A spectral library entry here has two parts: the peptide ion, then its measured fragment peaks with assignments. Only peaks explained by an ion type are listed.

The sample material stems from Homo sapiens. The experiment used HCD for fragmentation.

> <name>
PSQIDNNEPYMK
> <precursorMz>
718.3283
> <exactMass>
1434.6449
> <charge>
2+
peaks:
538.269 <100.00> y4+
1010.423 <39.94> y8+
295.139 <38.48> b3-H2O+
313.150 <35.84> b3+
278.153 <29.22> y2+
1123.507 <27.69> y9+
895.396 <21.62> y7+
261.123 <20.85> y2-NH3+
216.098 <15.23> int. SQ
157.097 <14.48> a2+
147.113 <14.10> y1+
129.102 <12.04> y1-H2O+
185.092 <11.91> b2+
1338.597 <10.64> y11+
649.301 <10.55> y5-H2O+
398.239 <9.86> a4+
781.353 <9.35> y6+
130.086 <8.90> y1-NH3+
541.263 <8.77> b5+
392.162 <8.53> int. PYM
441.216 <7.64> y3+
993.397 <6.64> y8-NH3+
167.082 <6.48> b2-H2O+
426.236 <6.32> b4+
667.311 <5.97> y5+
1234.548 <5.92> y10-NH3+
473.162 <5.79> int. DNNE
898.381 <5.79> b8+
617.282 <5.67> y10-H2O++
878.367 <5.58> y7-NH3+
260.142 <5.51> y2-H2O+
881.365 <5.26> b8-NH3+
//
Estimated probability: 99%

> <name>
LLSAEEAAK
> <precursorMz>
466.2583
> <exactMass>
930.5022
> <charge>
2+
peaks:
705.338 <100.00> y7+
199.180 <62.21> a2+
818.426 <16.24> y8+
227.175 <14.56> b2+
129.102 <11.04> y1-H2O+
289.187 <10.07> y3+
618.310 <9.27> y6+
547.271 <7.20> y5+
147.112 <7.12> y1+
218.149 <7.10> y2+
418.226 <7.03> y4+
201.123 <6.79> y2-NH3+
272.165 <6.59> y3-NH3+
130.086 <5.18> y1-NH3+
159.076 <4.96> int. SA
//
Estimated probability: 99%